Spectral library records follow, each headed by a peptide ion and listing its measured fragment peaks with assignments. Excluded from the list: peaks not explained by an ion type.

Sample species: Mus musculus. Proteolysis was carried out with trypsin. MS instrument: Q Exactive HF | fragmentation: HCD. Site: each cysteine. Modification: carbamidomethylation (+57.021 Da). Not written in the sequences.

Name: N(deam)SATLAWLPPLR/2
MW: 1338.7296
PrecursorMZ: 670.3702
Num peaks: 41
145.097 3 int(AT-CO)
155.081 4 int(AT-H2O)
157.133 9 int(LA-CO)
159.076 3 int(SA)
159.091 8 Imm-W
173.091 5 int(AT)
175.071 5 a2
175.118 14 y1
185.055 8 b2-H2O
185.128 3 int(LA)
187.143 9 int(TL-CO)
197.127 5 int(TL-H2O)
203.065 7 b2
215.138 8 int(TL)
256.091 13 b3-H2O
258.122 3 int(AW)
268.164 7 int(ATL-H2O)
274.102 6 b3
286.174 4 int(ATL)
288.201 3 y2
357.139 22 b4-H2O
357.211 3 int(ATLA)
371.207 3 int(LAW)
375.150 10 b4
385.254 4 y3
460.239 3 a5
465.279 16 y4-NH3
470.223 15 b5-H2O
482.306 100 y4
488.233 5 b5
531.275 3 a6
541.259 10 b6-H2O
559.269 8 b6
595.391 33 y5
727.338 4 b7-H2O
745.349 5 b7
781.469 60 y6
852.506 64 y7
858.429 3 b8
965.590 27 y8
1066.637 11 y9
Estimated confidence: 99%

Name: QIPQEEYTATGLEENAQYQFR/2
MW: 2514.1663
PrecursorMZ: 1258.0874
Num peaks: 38
136.075 9 Imm-Y
175.118 23 y1
198.123 12 int(PQ-CO)
214.154 69 a2
224.138 12 b2-H2O
226.117 81 int(PQ)
242.148 16 b2
258.107 7 int(QE)
322.187 16 y2
355.160 83 int(PQE)
387.148 8 int(QEE)
450.244 24 y3
484.202 100 int(PQEE)
579.276 8 b5-NH3
613.307 34 y4
647.264 37 int(PQEEY)
708.317 9 b6-NH3
741.366 22 y5
748.313 19 int(PQEEYT)
812.401 18 y6
926.443 30 y7
1055.487 33 y8
1128.509 18 y19-H2O 2+
1129.005 32 y19-NH3 2+
1137.515 45 y19 2+
1184.528 49 y9
1249.082 27 parent-H2O 2+
1297.613 23 y10
1354.633 85 y11
1438.650 8 y12-NH3
1455.681 87 y12
1526.717 73 y13
1609.744 7 y14-H2O
1627.765 70 y14
1790.825 41 y15
1919.872 25 y16
2048.912 20 y17
2274.027 25 y19
Estimated confidence: 99%

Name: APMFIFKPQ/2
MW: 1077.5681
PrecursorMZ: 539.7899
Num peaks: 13
120.080 100 Imm-F
141.102 65 a2
147.076 15 y1
169.097 57 b2
244.128 95 y2
372.223 20 y3
376.168 21 int(PMF)
392.199 21 int(MFI)
408.226 11 int(FIF)
519.291 28 y4
632.375 23 y5
779.443 39 y6
910.478 17 y7
Estimated confidence: 99%